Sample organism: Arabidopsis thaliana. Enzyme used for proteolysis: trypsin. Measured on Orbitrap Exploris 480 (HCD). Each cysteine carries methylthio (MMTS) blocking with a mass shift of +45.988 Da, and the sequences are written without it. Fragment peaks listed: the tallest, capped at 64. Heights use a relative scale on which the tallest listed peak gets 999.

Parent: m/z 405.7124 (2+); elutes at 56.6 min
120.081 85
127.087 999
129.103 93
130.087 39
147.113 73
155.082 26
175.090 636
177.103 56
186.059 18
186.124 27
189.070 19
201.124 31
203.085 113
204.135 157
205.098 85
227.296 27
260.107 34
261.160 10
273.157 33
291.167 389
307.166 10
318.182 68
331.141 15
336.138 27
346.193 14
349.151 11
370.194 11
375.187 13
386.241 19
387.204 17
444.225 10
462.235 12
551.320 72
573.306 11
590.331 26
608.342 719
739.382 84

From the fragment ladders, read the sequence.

Precursor m/z 405.7124, charge 2+, neutral mass 809.410 Da.

Reading the y ions from the C-terminus, with water plus a proton (19.018) as the start:
y1 147.113: +128.095 = K
y2 204.135: +57.022 = G
y3 291.167: +87.032 = S
y5 551.320: +260.153 = maybe F + L/I; order not shown
y6 608.342: +57.022 = G
y7 739.382: +131.040 = M
The whole peptide (MH+) lies 71.04 above the last y ion, matching A

Start at 1.007 (a proton) and follow the b series from the N-terminus:
b2 203.085: +202.078 = maybe A + M, or D + S, or T + T; order not shown
b3 260.107: +57.022 = G

These steps get as far as AMG[gap 260.153]SGK, leaving the gaps open.

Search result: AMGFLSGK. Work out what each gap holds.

FL accounts for the 260.153 gap (calc. 260.152).
The peptide's calculated mass is 809.411 Da.

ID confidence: 99%
Matched peaks:
147.11: y1
204.14: y2
291.17: y3
551.32: y5
608.34: y6
739.38: y7
370.19: y7^2
203.09: b2
260.11: b3
129.10: y1-18
130.09: y1-17
186.12: y2-18
273.16: y3-18
386.24: y4-18
590.33: y6-18
175.09: a2
177.10: internal-GF-28
189.07: internal-MG
201.12: internal-LS
205.10: internal-GF
261.16: internal-FL
318.18: internal-GFL
336.14: internal-MGF
120.08: imm. F